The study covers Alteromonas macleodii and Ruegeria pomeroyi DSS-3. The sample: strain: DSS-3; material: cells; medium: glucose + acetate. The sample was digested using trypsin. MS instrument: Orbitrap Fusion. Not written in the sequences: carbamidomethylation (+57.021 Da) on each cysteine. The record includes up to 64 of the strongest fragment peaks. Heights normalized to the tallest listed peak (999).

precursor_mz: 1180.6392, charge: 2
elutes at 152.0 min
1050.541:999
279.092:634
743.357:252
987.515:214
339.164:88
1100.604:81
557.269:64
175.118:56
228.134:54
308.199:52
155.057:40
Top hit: EQVFALLDALPLPPLPALNEAE
Match confidence: toss-up
Neutral mass: 2359.264 Da
Peak assignments: int(QV) = 228.134; int(PLP) = 308.199; b3-H2O+ = 339.164; b5-H2O+ = 557.269; y7+ = 743.357; b9+ = 987.515; y10+ = 1050.541; b10+ = 1100.604